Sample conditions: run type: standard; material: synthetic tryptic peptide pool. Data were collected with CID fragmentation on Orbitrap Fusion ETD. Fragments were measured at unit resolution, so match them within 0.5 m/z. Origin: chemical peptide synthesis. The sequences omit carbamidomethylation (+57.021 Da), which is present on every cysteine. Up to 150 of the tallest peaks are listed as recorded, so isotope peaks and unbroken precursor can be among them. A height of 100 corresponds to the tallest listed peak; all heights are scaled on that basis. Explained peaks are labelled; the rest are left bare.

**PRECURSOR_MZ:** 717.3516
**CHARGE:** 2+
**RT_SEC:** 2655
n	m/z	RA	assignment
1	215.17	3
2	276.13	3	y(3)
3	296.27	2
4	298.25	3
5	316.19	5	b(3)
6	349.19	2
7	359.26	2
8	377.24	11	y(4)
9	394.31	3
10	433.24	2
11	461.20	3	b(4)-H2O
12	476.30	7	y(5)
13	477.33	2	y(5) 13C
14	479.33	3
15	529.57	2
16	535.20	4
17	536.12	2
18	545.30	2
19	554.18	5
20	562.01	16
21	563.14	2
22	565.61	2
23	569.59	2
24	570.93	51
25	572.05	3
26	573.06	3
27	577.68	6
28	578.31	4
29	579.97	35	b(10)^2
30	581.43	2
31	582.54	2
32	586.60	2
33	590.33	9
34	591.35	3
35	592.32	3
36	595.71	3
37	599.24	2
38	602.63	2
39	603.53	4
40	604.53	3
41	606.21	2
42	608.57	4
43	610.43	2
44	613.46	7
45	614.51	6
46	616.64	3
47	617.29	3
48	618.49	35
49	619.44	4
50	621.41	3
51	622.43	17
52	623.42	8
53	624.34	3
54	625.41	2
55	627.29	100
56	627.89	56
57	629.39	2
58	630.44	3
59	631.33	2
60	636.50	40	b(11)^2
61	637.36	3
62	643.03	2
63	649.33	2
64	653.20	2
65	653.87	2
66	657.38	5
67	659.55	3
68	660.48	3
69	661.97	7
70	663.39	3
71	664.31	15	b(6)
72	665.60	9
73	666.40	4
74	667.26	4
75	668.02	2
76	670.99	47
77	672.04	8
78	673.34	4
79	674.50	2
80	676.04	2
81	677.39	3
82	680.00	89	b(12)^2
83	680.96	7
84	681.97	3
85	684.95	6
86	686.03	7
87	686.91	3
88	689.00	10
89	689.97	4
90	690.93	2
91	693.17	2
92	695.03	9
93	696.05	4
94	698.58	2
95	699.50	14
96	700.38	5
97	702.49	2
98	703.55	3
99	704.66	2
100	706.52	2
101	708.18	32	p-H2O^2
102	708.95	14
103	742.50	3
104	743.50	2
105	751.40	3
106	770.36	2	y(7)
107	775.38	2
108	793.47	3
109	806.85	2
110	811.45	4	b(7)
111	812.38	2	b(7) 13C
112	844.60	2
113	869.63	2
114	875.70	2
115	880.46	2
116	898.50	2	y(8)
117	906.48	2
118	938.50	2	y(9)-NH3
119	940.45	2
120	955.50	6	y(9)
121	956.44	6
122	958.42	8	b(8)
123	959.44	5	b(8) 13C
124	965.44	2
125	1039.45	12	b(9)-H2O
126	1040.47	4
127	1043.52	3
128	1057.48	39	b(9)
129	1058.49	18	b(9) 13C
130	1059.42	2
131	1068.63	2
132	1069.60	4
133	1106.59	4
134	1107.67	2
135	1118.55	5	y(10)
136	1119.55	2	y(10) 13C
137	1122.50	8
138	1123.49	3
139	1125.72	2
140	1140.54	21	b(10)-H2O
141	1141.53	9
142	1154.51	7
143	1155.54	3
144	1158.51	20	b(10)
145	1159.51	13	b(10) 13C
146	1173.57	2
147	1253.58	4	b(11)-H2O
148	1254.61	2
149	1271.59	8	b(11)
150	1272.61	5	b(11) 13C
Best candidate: EGEYGKFFVTISG, 0.99
Chemical formula: C67H96N14O21
Mass error: +0.8 ppm
Measured neutral mass: 1432.689 Da
Order taken from the database: E1-E3